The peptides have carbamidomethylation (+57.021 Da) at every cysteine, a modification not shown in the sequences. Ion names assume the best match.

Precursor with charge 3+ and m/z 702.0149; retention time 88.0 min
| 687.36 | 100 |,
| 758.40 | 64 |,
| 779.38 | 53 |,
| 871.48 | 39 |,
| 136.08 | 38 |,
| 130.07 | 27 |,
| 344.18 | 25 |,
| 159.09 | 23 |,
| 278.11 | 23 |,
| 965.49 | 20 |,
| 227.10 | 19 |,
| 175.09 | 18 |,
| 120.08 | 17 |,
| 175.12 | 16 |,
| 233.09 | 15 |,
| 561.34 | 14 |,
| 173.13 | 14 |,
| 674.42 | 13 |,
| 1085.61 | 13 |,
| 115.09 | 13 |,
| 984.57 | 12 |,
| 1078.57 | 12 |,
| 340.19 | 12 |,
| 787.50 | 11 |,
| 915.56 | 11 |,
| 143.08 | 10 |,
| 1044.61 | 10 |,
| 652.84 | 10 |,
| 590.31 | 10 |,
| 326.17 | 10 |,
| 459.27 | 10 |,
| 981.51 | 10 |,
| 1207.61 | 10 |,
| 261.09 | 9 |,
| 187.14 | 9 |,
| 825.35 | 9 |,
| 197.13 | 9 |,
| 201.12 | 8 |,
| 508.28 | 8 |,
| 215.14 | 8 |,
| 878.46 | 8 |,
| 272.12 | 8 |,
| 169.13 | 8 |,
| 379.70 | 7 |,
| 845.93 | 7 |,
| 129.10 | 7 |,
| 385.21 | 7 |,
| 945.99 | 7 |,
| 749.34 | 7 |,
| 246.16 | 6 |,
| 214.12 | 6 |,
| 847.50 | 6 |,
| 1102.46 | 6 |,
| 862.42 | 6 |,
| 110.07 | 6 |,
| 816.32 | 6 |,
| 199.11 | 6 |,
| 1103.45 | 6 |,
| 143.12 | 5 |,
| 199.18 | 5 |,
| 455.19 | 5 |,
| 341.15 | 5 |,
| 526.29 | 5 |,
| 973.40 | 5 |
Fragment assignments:
175.12: y1
246.16: y2
459.27: y4
590.31: y5
687.36: y6
344.18: y6++
758.40: y7
379.70: y7++
871.48: y8
984.57: y9
1085.61: y10
278.11: b2
261.09: b2-NH3
816.32: b7-NH3
1102.46: b9-H2O
1103.45: b9-NH3
187.14: internal TL-CO
199.11: internal PE-CO
214.12: internal NV
215.14: internal TL
227.10: internal PE
341.15: internal NPE
455.19: internal NPEN
136.08: imm(Y)
159.09: imm(W)
Assignment: YNPENNTWTLIAPMNVAR - secure, 99%
Modified residues: none
Chemical formula: C93H142N26O28S
Monoisotopic mass: 2103.0208 Da
Cleavages seen: 10 of 17
From protein: Influenza virus NS1A-binding protein (IVNS1ABP, Q9Y6Y0)
Protein positions: 532-549
Species: Homo sapiens
Stretches of unproven order: Y1-N2, P3-W8, N15-V16
Probable co-eluting peptide: VPELSVPSFSWR, charge 2, m/z 702.37; its peaks: b2 197.13, b3 326.17, b5 526.29, y6 779.38, y7 878.46, y8 965.49, y9 1078.57, y10 1207.61

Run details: Species: Homo sapiens. Sample conditions: material: bladder tissue; method: LC-MS/MS, Q Exactive HF. Digested with trypsin. Dissociation method: HCD.